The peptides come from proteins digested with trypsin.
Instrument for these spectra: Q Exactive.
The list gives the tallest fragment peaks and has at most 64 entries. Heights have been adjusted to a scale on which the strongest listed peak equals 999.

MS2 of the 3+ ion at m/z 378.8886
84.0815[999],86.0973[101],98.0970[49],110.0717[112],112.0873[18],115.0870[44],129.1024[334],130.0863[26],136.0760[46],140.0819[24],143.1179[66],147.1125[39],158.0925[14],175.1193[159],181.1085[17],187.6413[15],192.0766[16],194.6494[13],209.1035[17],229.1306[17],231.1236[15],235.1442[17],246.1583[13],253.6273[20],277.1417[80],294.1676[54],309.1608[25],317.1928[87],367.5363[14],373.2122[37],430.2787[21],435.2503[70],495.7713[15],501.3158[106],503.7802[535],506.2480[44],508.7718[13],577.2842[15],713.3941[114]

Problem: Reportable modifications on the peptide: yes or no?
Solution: No, nothing to report.

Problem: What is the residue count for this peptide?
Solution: 10 residues in total.

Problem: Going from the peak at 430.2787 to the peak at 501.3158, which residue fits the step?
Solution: A difference of 71.0371 is observed; it matches alanine (A), residue mass 71.0371.

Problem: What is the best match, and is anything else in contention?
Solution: KHRPDAIAAR 99%

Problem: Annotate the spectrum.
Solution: [(84.0815, "imm. K-NH3"), (503.7802, "y9++"), (175.1193, "y1"), (713.3941, "y7"), (110.0717, "imm. H"), (501.3158, "y5"), (86.0973, "imm. L/I"), (317.1928, "y3"), (435.2503, "y8++"), (294.1676, "internal HR"), (506.2480, "internal HRPD"), (373.2122, "p-NH3+++"), (309.1608, "b5-NH3++"), (430.2787, "y4"), (112.0873, "imm. R-NH3"), (229.1306, "y2-NH3"), (158.0925, "y1-NH3"), (246.1583, "y2")]

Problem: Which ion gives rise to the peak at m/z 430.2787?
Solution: Identity of m/z 430.2787: y4 - the last 4 residues (IAAR), charge 1+.

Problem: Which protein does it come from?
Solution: Metallo-beta-lactamase family protein (MXAN_4214, Q1D4N4), residues 261 to 270.

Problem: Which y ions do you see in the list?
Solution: y1, y2, y3, y4, y5, y7, y8 and y9.